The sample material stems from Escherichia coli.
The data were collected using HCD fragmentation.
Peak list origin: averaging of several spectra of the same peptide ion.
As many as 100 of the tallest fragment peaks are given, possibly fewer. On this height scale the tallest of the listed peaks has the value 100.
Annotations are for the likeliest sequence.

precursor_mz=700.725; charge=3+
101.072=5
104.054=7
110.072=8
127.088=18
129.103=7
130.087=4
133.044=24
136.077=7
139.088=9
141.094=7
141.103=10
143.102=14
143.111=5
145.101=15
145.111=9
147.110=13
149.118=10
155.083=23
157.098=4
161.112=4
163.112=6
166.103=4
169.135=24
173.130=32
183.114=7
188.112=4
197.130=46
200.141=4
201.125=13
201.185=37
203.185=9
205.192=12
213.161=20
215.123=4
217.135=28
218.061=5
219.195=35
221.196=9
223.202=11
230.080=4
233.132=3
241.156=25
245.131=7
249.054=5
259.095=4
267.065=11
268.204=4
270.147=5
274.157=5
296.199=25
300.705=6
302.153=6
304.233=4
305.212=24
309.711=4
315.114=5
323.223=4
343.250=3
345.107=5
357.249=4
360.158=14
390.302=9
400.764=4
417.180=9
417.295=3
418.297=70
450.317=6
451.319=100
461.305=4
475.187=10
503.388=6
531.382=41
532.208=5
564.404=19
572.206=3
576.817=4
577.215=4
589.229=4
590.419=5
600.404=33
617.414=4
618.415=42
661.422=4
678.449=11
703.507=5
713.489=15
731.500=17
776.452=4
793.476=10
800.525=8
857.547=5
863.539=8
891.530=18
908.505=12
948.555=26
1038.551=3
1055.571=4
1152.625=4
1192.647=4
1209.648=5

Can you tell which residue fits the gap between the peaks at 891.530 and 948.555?
Peak-to-peak difference 57.025; matches glycine (G), residue mass 57.021.

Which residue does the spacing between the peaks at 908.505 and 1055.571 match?
The step is 147.066; phenylalanine (F) has residue mass 147.068 and matches it.

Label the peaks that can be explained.
y1	451.319
y2	564.404
y3	678.449
y4	793.476
y5	908.505
y6	1055.571
y7	1152.625
y7 2+	576.817
y8	1209.648
b1	418.297
b2	531.382
b3	618.415
b4	731.500
b5	891.530
b6	948.555
y3-NH3	661.422
y4-NH3	776.452
y6-NH3	1038.551
b3-H2O	600.404
b4-H2O	713.489
a1	390.302
a2	503.388
a3	590.419
a4	703.507
a5	863.539
int(GPF)	302.153
int(C(+57.02)GP)	315.114
int(DDN)	345.107
int(PFD)	360.158
int(GPFD)	417.180
int(PFDD)	475.187
int(PFDDN)	589.229
Imm-C(cam)	133.044
whole tag	305.212

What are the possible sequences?
(+304.21)-LLSLC(+57.02)GPFDDNIK(+304.21) 99%